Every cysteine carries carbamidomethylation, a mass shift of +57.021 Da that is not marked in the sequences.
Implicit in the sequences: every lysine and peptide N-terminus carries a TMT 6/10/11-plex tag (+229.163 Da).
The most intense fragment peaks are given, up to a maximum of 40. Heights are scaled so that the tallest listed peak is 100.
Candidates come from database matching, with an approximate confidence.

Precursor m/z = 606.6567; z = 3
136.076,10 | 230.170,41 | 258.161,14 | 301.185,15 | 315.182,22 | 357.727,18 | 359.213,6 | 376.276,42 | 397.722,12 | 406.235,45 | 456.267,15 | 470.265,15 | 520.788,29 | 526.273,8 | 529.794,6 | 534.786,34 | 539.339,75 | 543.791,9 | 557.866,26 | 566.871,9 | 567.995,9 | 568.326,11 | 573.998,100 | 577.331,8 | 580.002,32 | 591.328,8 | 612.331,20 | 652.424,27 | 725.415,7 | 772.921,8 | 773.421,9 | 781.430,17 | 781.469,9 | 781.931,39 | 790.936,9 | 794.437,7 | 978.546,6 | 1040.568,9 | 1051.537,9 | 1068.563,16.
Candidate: ERNLS(ph)QEIYK
Conf.: very high, 99%
Not ruled out: n/a
Modified residues: phosphorylation on S5
Formula: C71[13C]8H131N18[15N]2O26P
Calculated monoisotopic mass: 1816.9490 Da
Matched intensity: 61%
Backbone bonds with an ion: 7 of 9
Protein match: Protein PFC0760c (PFC0760c, O77384)
Fragment matches: y(1)+ (376.276) | y(2)+ (539.339) | y(3)+ (652.424) | y(4)+ (781.469) | b(1)+ (359.213) | b(2)++ (258.161) | b(3)++ (315.182) | y(6)-H3PO4+ (978.546) | b(3)-NH3+ (612.331) | b(4)-NH3+ (725.415) | b(5)-H3PO4++ (406.235) | b(6)-H3PO4++ (470.265) | b(7)-H3PO4+ (1068.563) | b(7)-H3PO4++ (534.786) | b(8)-H3PO4++ (591.328) | precursor-H3PO4+++ (573.998) | Y immonium (136.076) | intact tag (230.170)

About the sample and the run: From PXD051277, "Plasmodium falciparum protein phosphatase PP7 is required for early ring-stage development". The sample was taken from Plasmodium falciparum 3D7. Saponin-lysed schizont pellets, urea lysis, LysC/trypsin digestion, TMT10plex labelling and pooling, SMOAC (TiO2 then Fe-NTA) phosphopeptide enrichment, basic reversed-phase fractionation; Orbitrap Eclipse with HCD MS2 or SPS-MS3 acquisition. Experimental condition: strain: 3D7 DiCre PP7-HA:loxP; material: schizonts (saponin-lysed parasite pellet); medium: RPMI 1640 with Albumax II in human erythrocytes; extract: SMOAC phosphopeptide enrichment, basic reversed-phase fractionation; tmt channels: vehicle (DMSO) vs rapamycin-induced PP7 disruption, 5 each; fraction: fraction 4. Proteins were subjected to digestion with trypsin. The mass spectrometer used was Orbitrap Eclipse, with HCD as the fragmentation method.